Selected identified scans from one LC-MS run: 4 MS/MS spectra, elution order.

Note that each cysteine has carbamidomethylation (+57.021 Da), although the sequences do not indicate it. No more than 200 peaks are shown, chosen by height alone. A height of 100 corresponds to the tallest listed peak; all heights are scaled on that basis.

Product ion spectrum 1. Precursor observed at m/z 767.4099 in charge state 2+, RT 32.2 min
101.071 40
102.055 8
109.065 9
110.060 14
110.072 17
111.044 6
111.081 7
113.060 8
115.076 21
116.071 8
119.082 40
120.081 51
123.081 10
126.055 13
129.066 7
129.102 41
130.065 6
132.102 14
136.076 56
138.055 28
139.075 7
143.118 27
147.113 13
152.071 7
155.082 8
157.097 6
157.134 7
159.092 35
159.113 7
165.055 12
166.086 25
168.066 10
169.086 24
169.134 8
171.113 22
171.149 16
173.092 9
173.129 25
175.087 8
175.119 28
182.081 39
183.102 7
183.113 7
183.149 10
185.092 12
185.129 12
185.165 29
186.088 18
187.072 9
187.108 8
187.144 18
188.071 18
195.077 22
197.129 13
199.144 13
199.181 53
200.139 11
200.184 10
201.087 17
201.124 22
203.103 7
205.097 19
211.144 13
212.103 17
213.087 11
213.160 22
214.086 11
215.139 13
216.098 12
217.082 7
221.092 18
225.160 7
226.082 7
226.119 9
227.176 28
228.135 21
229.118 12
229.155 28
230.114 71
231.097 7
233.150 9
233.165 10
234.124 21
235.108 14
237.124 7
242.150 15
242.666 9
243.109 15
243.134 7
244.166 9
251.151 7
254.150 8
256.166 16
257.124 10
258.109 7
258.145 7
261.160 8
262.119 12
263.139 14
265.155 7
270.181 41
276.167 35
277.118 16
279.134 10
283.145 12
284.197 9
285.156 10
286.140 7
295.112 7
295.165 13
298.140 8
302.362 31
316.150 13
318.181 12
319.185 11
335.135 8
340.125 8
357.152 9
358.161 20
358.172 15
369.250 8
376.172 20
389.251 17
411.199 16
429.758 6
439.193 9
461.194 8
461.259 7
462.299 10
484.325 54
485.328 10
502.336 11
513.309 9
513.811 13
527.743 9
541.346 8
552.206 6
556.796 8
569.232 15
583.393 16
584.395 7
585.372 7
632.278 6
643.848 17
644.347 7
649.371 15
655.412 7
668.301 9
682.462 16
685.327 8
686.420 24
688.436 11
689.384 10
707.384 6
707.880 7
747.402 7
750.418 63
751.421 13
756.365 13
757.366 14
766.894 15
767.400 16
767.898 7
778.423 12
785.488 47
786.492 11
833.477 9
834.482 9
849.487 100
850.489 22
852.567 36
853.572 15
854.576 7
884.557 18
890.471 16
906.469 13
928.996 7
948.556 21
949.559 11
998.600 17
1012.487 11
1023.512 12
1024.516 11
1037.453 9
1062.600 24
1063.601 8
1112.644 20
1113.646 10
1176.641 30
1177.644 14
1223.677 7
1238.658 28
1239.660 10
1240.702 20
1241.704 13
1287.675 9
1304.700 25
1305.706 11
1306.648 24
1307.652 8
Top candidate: TQQNNVVTM[+15.9949]LITR
Match confidence: high
Other contenders: none found
Molecular formula: C63H112N20O22S; Bond coverage: 11 of 12; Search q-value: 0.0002
Peak annotations:
101.07	Q immonium
175.12	y1
212.10	b2-H2O
213.09	b2-NH3
230.11	b2
276.17	y2
357.15	internal-QNN
358.17	b3
389.25	y3
484.33	y4-H2O
485.33	y4-H2O isotope
502.34	y4
569.23	b5-NH3
585.37	y5-CH4SO
643.85	y11-H2O++
644.35	y11-H2O++ isotope
649.37	y5
668.30	b6-NH3
685.33	b6
686.42	y6-CH4SO
707.88	y12-H2O++
750.42	y6
751.42	y6 isotope
785.49	y7-CH4SO
786.49	y7-CH4SO isotope
849.49	y7
850.49	y7 isotope
884.56	y8-CH4SO
948.56	y8
949.56	y8 isotope
998.60	y9-CH4SO
1062.60	y9
1063.60	y9 isotope
1112.64	y10-CH4SO
1113.65	y10-CH4SO isotope
1176.64	y10
1177.64	y10 isotope
1240.70	y11-CH4SO
1241.70	y11-CH4SO isotope
1287.68	y11-NH3
1304.70	y11
1305.71	y11 isotope

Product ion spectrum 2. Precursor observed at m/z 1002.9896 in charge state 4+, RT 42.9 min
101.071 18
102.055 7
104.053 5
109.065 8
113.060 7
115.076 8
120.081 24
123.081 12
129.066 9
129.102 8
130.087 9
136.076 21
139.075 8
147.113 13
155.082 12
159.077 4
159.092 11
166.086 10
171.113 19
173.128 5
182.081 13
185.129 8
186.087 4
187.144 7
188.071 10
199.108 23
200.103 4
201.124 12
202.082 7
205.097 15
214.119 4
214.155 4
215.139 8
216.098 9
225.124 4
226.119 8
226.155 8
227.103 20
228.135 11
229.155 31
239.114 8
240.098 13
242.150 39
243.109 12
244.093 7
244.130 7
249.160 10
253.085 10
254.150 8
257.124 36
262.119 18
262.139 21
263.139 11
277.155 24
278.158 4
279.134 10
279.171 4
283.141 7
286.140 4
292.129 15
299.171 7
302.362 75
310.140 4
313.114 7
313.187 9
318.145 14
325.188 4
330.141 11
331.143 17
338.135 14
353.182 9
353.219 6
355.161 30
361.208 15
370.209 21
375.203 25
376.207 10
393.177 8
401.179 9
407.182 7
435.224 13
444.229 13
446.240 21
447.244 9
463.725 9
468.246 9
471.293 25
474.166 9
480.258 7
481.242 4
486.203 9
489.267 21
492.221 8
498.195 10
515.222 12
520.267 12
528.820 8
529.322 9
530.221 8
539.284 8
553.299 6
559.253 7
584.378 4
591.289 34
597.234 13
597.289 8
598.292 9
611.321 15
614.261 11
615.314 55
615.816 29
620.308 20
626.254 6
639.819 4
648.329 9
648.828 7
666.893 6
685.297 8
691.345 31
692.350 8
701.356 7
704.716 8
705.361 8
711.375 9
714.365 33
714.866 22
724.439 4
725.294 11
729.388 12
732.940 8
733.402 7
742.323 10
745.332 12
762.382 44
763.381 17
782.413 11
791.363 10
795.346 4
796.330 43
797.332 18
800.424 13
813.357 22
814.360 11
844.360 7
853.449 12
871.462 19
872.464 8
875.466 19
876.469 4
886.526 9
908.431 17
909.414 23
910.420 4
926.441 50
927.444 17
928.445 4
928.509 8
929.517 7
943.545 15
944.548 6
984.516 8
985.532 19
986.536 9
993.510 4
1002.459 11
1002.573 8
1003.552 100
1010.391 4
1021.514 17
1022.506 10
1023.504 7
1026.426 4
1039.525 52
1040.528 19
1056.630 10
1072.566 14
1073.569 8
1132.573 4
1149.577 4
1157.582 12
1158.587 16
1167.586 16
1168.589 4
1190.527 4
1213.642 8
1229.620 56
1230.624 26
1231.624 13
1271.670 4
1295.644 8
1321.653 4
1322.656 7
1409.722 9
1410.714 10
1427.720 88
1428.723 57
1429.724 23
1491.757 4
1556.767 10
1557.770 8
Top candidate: QPEMQQALIQQLQNSQGQSNQAEPTPEQIAAMQVDK at M+2
Match confidence: fairly high
Other contenders: none found
Molecular formula: C166H272N50O61S2; Bond coverage: 22 of 35; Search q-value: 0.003
Peak annotations:
101.07	a1
102.06	E immonium
104.05	M immonium
129.10	y1-H2O
130.09	y1-NH3
147.11	y1
171.11	internal-PT-CO
185.13	internal-AL
186.09	internal-QG
199.11	internal-PT
200.10	internal-QA
202.08	internal-NS
214.16	internal-IQ-CO
216.10	internal-SQ
226.12	b2
227.10	internal-PE
228.14	internal-QV
242.15	internal-IQ
243.11	internal-QN
244.13	y2-H2O
257.12	internal-QQ
262.14	y2
313.19	internal-QAL
330.14	internal-QNS
331.14	internal-AMQ
338.14	b3-NH3
355.16	b3
361.21	y3
370.21	internal-IQQ
401.18	internal-SQGQ
468.25	internal-PEQI
486.20	b4
489.27	y4
539.28	internal-PEQIA
597.23	b5-NH3
614.26	b5
615.31	y11++
615.82	y11++ isotope
620.31	y5
685.30	internal-PEMQQA
691.35	y6
692.35	y6 isotope
705.36	y13-H2O++
714.37	y13++
714.87	y13++ isotope
725.29	b6-NH3
742.32	b6
762.38	y7
763.38	y7 isotope
795.35	b7-H2O
796.33	b7-NH3
797.33	b7-NH3 isotope
813.36	b7
814.36	b7 isotope
875.47	y8
876.47	y8 isotope
908.43	b8-H2O
909.41	b8-NH3
910.42	b8-NH3 isotope
926.44	b8
927.44	b8 isotope
928.45	b8 2nd isotope
1021.51	b9-H2O
1039.53	b9
1040.53	b9 isotope
1132.57	y10
1149.58	b10-H2O
1167.59	b10
1168.59	b10 isotope
1229.62	y11
1230.62	y11 isotope
1231.62	y11 2nd isotope
1295.64	b11
1409.72	y13-H2O
1410.71	y13-H2O isotope
1427.72	y13
1428.72	y13 isotope
1429.72	y13 2nd isotope
1556.77	y14
1557.77	y14 isotope

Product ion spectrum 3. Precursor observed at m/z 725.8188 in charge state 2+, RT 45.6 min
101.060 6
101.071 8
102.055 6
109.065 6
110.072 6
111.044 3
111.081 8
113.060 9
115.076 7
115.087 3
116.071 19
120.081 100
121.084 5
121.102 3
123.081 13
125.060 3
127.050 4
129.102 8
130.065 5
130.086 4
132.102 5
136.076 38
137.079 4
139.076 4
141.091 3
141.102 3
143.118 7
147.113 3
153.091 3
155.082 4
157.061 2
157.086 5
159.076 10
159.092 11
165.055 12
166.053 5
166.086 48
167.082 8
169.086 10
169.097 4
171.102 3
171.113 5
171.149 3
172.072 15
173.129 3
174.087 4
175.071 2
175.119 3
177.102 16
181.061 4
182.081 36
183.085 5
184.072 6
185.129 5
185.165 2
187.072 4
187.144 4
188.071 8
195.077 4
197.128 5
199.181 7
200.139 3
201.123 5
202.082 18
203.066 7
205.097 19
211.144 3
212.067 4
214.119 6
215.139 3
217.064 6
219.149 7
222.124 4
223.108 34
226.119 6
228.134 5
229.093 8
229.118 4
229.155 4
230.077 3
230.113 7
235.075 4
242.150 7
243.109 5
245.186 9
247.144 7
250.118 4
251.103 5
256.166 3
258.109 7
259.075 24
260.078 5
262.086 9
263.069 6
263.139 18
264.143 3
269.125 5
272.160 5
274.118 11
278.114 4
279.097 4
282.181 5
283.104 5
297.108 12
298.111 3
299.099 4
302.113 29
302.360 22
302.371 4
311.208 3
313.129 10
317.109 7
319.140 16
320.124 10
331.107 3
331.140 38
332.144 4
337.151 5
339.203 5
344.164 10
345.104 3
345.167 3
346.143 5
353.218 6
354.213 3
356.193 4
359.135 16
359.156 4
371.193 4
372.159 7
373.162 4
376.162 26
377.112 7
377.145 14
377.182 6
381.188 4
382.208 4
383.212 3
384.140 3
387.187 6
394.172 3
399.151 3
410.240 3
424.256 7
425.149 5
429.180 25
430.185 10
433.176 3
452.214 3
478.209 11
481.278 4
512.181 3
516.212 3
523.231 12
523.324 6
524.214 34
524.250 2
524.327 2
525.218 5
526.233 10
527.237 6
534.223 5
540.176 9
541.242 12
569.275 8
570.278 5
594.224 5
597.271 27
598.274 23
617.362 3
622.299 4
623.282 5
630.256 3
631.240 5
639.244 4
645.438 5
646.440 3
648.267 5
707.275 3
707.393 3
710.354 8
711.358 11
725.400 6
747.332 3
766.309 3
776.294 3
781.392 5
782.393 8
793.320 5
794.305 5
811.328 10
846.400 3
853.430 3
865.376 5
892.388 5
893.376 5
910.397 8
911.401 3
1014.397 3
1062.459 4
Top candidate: TGLDM[+15.9949]NYVFGNGF
Match confidence: high
Other contenders: none found
Molecular formula: C65H91N15O21S; Bond coverage: 11 of 12; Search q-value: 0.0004
Peak annotations:
120.08	F immonium
121.08	F immonium isotope
136.08	Y immonium
137.08	Y immonium isotope
159.08	b2
166.09	y1
205.10	y2-H2O
223.11	y2
229.09	internal-GNG
272.16	b3
319.14	y3-H2O
320.12	y3-NH3
337.15	y3
376.16	y4-H2O
377.11	internal-DM[+15.9949]N
377.15	y4-NH3
377.18	internal-NYV
387.19	b4
394.17	y4
425.15	internal-M[+15.9949]NY
433.18	internal-GLDM[+15.9949]
516.21	b5-H2O
524.21	y5-NH3
524.25	internal-NYVF
525.22	y5-NH3 isotope
534.22	b5
540.18	internal-DM[+15.9949]NY
541.24	y5
623.28	y6-NH3
630.26	b6-H2O
631.24	b6-NH3
648.27	b6
747.33	b7-CH4SO
793.32	b7-H2O
794.31	b7-NH3
811.33	b7
846.40	b8-CH4SO
892.39	b8-H2O
893.38	b8-NH3
910.40	b8
911.40	b8 isotope

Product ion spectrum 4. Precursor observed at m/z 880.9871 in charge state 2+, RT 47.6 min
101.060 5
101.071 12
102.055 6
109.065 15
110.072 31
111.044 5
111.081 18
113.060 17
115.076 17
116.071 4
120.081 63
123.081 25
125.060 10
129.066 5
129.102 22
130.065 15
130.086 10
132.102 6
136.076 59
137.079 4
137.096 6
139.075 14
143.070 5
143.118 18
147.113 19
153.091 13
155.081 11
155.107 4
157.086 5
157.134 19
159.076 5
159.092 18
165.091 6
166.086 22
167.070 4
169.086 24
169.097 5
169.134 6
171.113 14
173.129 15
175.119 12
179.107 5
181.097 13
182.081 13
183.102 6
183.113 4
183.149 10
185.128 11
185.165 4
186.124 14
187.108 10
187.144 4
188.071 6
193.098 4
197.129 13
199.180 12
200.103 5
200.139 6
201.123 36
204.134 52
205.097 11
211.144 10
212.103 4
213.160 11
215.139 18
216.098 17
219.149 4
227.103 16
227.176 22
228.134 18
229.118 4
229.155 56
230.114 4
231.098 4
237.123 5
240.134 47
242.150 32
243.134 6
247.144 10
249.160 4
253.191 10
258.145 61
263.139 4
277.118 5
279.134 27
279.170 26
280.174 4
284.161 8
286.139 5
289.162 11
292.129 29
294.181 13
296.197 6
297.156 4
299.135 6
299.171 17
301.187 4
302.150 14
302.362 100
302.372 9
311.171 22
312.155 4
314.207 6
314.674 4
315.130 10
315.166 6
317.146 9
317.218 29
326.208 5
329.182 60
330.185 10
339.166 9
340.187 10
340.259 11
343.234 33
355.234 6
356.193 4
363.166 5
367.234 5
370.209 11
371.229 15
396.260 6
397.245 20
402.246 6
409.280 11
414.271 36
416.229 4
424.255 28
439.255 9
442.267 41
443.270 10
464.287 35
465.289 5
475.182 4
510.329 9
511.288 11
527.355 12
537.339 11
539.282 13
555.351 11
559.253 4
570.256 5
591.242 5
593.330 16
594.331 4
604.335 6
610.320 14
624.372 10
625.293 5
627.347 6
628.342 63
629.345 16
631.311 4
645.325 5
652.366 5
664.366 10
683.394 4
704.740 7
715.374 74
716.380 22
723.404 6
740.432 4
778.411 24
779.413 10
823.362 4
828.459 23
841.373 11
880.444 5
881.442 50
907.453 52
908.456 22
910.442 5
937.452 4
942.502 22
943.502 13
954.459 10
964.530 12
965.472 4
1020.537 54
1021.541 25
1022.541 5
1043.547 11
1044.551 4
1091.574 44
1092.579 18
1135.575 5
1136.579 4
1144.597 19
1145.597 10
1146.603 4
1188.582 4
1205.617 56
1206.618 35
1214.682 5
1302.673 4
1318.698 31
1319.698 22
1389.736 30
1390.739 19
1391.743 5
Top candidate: LSGLALNAIENAEFLGK at M+1
Match confidence: high
Other contenders: none found
Molecular formula: C79H130N20O25; Bond coverage: 15 of 16; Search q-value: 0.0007; Source protein: DNA polymerase III subunit gamma/tau (dnaX, A0AAP3MBR0)
Peak annotations:
102.06	E immonium
120.08	F immonium
129.10	y1-H2O
130.09	y1-NH3
147.11	y1
173.13	a2
183.11	b2-H2O
186.12	y2-H2O
187.11	y2-NH3
201.12	b2
204.13	y2
240.13	b3-H2O
242.15	internal-GLA
258.15	b3
299.17	internal-ALN
315.13	internal-ENA
317.22	y3
329.18	internal-SGLA
330.19	internal-SGLA isotope
343.23	a4
355.23	internal-GLAL
370.21	internal-ALNA
371.23	b4
414.27	a5
424.26	b5-H2O
442.27	b5
443.27	b5 isotope
464.29	y4
465.29	y4 isotope
527.36	a6
537.34	b6-H2O
555.35	b6
593.33	y5
594.33	y5 isotope
652.37	b7-NH3
664.37	y6
723.40	b8-NH3
740.43	b8
778.41	y7
779.41	y7 isotope
907.45	y8
908.46	y8 isotope
1020.54	y9
1021.54	y9 isotope
1022.54	y9 2nd isotope
1091.57	y10
1092.58	y10 isotope
1188.58	y11-NH3
1205.62	y11
1206.62	y11 isotope
1318.70	y12
1319.70	y12 isotope
1389.74	y13
1390.74	y13 isotope
1391.74	y13 2nd isotope

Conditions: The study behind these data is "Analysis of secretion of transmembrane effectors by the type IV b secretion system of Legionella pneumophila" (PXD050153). Derived from Legionella pneumophila. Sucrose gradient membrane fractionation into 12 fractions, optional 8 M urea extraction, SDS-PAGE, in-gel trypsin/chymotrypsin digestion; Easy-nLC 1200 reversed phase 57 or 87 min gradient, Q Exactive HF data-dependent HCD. The peptides come from proteins digested with trypsin. Which fragmentation method? HCD.